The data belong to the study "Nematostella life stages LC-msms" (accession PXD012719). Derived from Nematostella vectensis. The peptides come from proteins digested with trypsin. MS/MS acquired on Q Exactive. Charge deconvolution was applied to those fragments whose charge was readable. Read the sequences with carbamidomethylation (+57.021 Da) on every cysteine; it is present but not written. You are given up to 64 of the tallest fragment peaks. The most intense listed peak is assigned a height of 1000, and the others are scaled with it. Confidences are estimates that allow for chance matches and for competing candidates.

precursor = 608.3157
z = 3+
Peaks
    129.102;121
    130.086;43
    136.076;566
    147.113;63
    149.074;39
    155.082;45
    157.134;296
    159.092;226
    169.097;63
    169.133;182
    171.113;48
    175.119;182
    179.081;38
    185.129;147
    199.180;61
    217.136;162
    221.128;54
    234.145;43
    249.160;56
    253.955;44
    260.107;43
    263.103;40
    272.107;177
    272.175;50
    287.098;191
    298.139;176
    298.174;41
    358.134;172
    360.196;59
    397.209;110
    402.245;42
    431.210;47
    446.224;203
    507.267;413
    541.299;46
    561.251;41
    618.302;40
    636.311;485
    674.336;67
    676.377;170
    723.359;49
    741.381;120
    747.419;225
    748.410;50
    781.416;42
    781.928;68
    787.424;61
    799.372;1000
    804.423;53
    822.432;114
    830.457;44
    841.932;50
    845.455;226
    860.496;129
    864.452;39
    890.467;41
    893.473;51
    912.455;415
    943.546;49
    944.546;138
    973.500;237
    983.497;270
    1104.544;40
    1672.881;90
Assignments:
Y immonium: 136.076
a2: 157.134
int PA: 169.097
int LG: 171.113
y1: 175.119
b2: 185.129
int PAE: 298.139
y3: 360.196
int PAEV: 397.209
y4: 507.267
b6: 541.299
y5-H2O: 618.302
y5: 636.311
b8-H2O: 723.359
b8: 741.381
y6: 799.372
b9-H2O: 822.432
b10-H2O: 893.473
y7: 912.455
y8: 983.497
Proposed peptide: ALGTTPAEVALYEFNAR
Confidence: confident, 99%
Modifications: none | Cleavages seen: 10 of 16 | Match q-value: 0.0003 | Protein match: Alpha-N-acetylglucosaminidase (NEMVEDRAFT_v1g89359, A7RQ06) | Position in protein: 564-580 | Taxon: Nematostella vectensis | Measured neutral mass: 1821.925 Da | Stretches of unproven order: A1-L2, G3-P6, A7-E8, N15-A16